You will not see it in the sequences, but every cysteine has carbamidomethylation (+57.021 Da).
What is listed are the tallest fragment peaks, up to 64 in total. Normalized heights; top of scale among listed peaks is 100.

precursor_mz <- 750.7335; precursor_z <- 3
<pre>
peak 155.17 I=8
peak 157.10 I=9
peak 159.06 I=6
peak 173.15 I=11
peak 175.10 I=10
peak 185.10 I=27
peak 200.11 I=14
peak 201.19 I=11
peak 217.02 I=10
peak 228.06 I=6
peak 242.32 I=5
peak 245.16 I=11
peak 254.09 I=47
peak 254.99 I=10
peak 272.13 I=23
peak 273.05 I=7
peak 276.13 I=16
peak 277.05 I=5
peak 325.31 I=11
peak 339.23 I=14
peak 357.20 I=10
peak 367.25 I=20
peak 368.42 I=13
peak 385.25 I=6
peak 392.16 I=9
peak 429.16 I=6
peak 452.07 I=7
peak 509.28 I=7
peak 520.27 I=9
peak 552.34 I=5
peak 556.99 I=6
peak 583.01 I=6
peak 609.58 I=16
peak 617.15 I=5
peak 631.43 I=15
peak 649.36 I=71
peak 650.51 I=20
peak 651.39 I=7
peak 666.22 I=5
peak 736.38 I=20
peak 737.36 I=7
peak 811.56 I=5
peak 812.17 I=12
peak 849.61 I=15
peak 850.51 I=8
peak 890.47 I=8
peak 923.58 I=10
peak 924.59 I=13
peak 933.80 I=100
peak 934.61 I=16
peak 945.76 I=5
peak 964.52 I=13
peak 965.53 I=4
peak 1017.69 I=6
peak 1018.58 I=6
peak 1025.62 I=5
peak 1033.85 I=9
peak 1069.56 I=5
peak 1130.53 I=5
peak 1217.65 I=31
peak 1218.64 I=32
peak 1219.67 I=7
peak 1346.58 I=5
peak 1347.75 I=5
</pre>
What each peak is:
m/z 175.10: y1+ +R
m/z 276.13: y2+ +T
m/z 552.34: y4+ +FE
m/z 649.36: y5+ +P
m/z 325.31: y5++
m/z 736.38: y6+ +S
m/z 849.61: y7+ +L
m/z 964.52: y8+ +D
m/z 1217.65: y11+ +PGV
m/z 609.58: y11++
m/z 1346.58: y12+ +E
m/z 811.56: y14++ +FK
m/z 933.80: y16++ +PF
m/z 1033.85: y18++ +SI
m/z 185.10: b2+ +LA
m/z 272.13: b3+ +S
m/z 385.25: b4+ +I
m/z 1130.53: b10+
m/z 923.58: b17++
m/z 631.43: y5-H2O+
m/z 924.59: y16-H2O++
m/z 254.09: b3-H2O+
m/z 367.25: b4-H2O+
m/z 556.99: b10-H2O++
m/z 157.10: a2+ or y1-H2O+
m/z 650.51: y5+ isotope
m/z 737.36: y6+ isotope
m/z 850.51: y7+ isotope
m/z 965.53: y8+ isotope
m/z 1347.75: y12+ isotope
Call: LASIPFFKEPGVDLSPFETR [near certain]
Modified residues: none; Chemical formula: C106H160N24O30; Monoisotopic mass: 2249.1732 Da; Bonds covered: 15 of 19; Neutral mass: 2249.179 Da; Order not fixed by the main ion series: L1-A2, P5-F6, F7-K8, G11-V12

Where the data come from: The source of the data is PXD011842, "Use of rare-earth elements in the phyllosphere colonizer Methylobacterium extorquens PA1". Species of origin: Methylorubrum extorquens PA1. Sample conditions: strain: PA1; material: bacterial cells. The protease used was trypsin. Instrument used: Orbitrap Fusion. Fragmentation used: HCD. Low-resolution MS/MS; allow 0.5 m/z on fragment masses.